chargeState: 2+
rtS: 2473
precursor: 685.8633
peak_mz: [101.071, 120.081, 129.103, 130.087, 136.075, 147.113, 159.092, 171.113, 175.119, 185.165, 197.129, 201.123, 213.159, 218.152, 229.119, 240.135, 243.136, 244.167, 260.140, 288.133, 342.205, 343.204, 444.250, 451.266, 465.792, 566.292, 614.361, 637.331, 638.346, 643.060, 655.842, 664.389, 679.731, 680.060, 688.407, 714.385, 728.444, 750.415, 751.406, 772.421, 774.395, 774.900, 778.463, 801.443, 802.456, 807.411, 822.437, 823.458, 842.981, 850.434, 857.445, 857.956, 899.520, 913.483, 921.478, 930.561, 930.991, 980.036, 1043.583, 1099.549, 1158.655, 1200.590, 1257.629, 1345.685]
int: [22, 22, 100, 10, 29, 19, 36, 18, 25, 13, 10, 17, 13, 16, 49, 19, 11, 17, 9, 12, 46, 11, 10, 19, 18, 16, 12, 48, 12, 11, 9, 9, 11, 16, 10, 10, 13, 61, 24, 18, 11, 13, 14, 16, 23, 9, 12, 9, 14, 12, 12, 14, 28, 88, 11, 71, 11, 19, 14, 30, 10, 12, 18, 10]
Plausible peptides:
  LGTWYLADLYR: 50%
  IGTWYLADLYR: 50%
Interpreted peaks (first sequence): immonium Y at 136.075, immonium W at 159.092, b2+ at 171.113, y1+ at 175.119, a3+ at 244.167, y3+ at 451.266, y4+ at 566.292, y5+ at 637.331, y6+ at 750.415, y7+ at 913.483, y8+ at 1099.549, y10+ at 1257.629

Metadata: Sample organism: Desulfofundulus sp. TPOSR. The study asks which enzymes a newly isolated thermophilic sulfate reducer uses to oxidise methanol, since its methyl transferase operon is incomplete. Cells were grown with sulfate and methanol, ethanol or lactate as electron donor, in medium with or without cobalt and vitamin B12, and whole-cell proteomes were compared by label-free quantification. Recorded for this sample: strain: TPOSR (DSM 110707); genome: GCF_011393055.1; material: cells; treatment: lactate (20 mM) as electron donor; time: mid-exponential phase. Digested with trypsin. The instrument in this experiment was Orbitrap Exploris 480; ions were fragmented by HCD.